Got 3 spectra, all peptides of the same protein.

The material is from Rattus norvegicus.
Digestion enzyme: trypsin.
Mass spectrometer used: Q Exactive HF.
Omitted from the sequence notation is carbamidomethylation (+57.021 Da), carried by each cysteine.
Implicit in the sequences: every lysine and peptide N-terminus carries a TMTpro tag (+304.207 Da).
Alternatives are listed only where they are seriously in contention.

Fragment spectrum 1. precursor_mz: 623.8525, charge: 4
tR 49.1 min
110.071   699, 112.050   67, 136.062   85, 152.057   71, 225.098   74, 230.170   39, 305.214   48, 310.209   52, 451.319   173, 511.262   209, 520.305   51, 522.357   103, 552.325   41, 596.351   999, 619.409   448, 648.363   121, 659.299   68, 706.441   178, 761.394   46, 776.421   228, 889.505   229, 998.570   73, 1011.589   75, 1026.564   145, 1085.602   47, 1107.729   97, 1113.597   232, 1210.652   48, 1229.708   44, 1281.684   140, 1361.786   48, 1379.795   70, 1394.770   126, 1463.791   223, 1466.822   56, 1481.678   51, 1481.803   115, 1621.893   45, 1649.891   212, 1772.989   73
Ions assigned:
y1 451.319
y2 522.357
y3 619.409
y3^2 310.209
y4 706.441
y7 1011.589
y11 1379.795
y12 1466.822
b2 520.305
b3 648.363
b4 776.421
b5 889.505
b6 1026.564
b7 1113.597
b8 1210.652
b9 1281.684
b10 1394.770
b11 1481.803
b13 1649.891
y11-H2O 1361.786
b11-H2O 1463.791
a6 998.570
a7 1085.602
a13 1621.893
int. HS 225.098
imm H 110.071
tag ion 305.214
Top hit: SQQQLHSPALSPAHSPAK, probability 0.99

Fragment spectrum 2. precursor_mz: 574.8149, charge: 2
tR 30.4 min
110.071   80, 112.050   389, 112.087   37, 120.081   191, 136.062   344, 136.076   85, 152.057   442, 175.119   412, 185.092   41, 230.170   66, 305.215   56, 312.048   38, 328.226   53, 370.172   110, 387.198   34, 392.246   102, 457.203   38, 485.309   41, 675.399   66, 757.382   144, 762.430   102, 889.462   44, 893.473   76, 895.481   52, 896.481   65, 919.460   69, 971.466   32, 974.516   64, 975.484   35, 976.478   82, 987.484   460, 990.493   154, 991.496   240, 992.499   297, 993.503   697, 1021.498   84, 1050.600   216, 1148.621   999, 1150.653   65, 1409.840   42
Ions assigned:
y1 175.119
y3 387.198
y7 757.382
b1 392.246
b4 675.399
b5 762.430
b7 974.516
y3-NH3 370.172
y4-NH3 457.203
precursor 1148.621
imm R-NH3 112.087
tag ion 305.215
Top hit: SPSVSPDR, probability 0.95

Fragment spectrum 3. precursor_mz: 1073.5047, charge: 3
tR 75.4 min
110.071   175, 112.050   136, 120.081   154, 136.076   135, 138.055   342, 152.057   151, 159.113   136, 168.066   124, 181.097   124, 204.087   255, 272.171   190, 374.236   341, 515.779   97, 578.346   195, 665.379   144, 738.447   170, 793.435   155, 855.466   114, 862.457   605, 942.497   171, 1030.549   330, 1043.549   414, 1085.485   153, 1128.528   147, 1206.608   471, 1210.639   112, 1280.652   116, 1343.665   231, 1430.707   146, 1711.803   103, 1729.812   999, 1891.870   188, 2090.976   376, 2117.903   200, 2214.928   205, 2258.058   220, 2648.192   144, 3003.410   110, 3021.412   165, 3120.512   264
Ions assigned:
y2 272.171
y7 855.466
y8 942.497
y9 1043.549
y10 1206.608
y11 1343.665
y12 1430.707
y15 1729.812
y18 2090.976
b3 578.346
b4 665.379
b5 793.435
b8 1128.528
y15-H2O 1711.803
b6-H3PO4 862.457
b8-H3PO4 1030.549
imm H 110.071
imm Y 136.076
Top hit: SSVSQS(+79.97)PAPTYPSDSHYTSLEQNVPR, probability 0.99

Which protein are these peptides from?
Protein bassoon (Bsn, O88778).